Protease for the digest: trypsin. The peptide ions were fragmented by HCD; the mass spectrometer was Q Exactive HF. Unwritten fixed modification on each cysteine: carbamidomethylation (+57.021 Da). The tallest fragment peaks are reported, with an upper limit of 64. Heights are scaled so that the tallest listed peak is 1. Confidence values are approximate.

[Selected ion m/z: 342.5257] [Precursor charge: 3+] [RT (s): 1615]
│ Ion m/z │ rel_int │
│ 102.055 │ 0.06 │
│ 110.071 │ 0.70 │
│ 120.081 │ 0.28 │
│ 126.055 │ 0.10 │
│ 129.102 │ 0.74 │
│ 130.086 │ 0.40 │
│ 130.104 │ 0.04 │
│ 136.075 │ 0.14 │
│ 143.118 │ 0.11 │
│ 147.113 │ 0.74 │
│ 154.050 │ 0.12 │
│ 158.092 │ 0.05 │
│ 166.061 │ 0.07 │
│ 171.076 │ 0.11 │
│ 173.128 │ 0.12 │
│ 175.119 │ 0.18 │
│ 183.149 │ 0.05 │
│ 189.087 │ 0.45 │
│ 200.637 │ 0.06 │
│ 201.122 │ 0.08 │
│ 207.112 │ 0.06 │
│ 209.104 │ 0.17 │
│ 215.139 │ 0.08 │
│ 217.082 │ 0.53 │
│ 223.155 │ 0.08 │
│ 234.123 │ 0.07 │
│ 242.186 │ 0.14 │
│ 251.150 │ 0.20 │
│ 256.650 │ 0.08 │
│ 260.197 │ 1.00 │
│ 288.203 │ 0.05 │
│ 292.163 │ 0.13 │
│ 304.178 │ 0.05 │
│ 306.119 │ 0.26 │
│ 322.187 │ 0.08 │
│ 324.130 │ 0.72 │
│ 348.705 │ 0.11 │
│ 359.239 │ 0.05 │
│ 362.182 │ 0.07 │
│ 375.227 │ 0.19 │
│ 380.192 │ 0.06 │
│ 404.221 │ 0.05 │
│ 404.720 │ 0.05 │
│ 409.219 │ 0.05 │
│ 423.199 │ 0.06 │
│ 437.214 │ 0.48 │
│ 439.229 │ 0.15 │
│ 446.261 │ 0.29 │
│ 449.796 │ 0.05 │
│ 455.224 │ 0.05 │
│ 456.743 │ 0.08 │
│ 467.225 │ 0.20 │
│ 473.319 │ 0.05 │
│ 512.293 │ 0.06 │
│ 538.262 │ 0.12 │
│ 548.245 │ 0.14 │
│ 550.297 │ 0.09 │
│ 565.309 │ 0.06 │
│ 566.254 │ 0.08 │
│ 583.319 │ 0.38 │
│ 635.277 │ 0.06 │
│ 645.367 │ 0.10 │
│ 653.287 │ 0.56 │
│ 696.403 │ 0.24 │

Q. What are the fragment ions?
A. [(147.113, "y1 +K"), (260.197, "y2 +L"), (375.227, "y3 +D"), (446.261, "y4 +A"), (583.319, "y5 +H"), (292.163, "y5^2+"), (696.403, "y6 +L"), (348.705, "y6^2+"), (456.743, "y8^2+ +SE"), (201.122, "b2 +LS"), (129.102, "y1-18"), (130.086, "y1-17"), (242.186, "y2-18"), (565.309, "y5-18"), (404.221, "y7-18^2+"), (173.128, "a2"), (322.187, "int(LHA)"), (324.130, "int(HAD)"), (362.182, "int(ELH-18)"), (380.192, "int(ELH)"), (437.214, "int(LHAD)"), (467.225, "int(SELH)"), (102.055, "immonium E"), (110.071, "immonium H"), (130.104, "y1-18 M+1"), (404.720, "y7-18^2+ M+1")]

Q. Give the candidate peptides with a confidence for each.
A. LSELHADLK (confident)

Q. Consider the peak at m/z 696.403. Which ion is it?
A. Ion: y6. m/z: 696.403. Corresponds to the last 6 residues (LHADLK), charge 1+.

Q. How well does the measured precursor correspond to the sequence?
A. By calculation the m/z is 342.5257, which means an error of 0.0 ppm.

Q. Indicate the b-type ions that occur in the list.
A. b2.

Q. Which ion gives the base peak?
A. m/z 260.197 is identified as y2, representing the last 2 residues (LK), charge 1+.